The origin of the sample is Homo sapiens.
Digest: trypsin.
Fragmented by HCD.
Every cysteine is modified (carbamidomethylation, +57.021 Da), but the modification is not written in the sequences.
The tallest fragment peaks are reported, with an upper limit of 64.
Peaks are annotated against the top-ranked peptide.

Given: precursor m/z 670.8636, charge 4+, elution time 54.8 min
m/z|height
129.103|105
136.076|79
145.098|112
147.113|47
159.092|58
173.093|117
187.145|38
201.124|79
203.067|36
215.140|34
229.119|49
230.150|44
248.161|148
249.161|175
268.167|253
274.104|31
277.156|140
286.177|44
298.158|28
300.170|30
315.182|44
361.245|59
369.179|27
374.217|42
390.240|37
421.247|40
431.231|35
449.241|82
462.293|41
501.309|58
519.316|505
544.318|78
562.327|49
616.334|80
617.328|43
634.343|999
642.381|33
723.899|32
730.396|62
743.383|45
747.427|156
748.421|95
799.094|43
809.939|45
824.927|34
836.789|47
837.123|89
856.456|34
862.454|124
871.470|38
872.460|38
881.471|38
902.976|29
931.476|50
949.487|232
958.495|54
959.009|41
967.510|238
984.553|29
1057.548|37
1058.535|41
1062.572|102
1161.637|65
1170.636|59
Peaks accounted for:
  634.343 y6
  519.316 y5
  268.167 b3-H2O
  967.510 b16 2+
  949.487 y9
  249.161 int(IY-CO)
  747.427 y7
  248.161 y2
  277.156 int(IY)
  862.454 y8
  173.093 b2
  145.098 a2
  129.103 y1-H2O
  1062.572 b8
  837.123 y21 3+ isotope
  449.241 b4
  616.334 y6-H2O
  201.124 int(IS)
  136.076 imm Y
  544.318 b5-H2O
  1161.637 y11
  730.396 b6-H2O
  361.245 y3
  501.309 y5-H2O
  159.092 imm W
  931.476 y9-H2O
  562.327 b5
  229.119 int(DI)
  836.789 y21 3+
  147.113 y1
  809.939 b13 2+
  315.182 int(WK)
  286.177 b3
  230.150 y2-H2O
  799.094 y20 3+
  374.217 y7 2+
  462.293 y4
  421.247 a4
  187.145 int(TI-CO)
  390.240 int(IYL)
  203.067 int(SD)
  431.231 b4-H2O
  215.140 int(TI)
  274.104 int(DGT)
  300.170 int(LW)
  902.976 y16 2+
Matches:
* ATIYLWKWDDKVVISDIDGTITK | 99%
PTMs: none | Chemical formula: C125H194N28O37 | Theoretical neutral mass: 2679.4160 Da | Mass error: +3.5 ppm | Intensity explained: 87% | Backbone bonds with an ion: 17 of 22 | Taxon: Homo sapiens | Measured neutral mass: 2679.425 Da | Residues the ladder does not order: A1-T2, W6-K7, D9-V12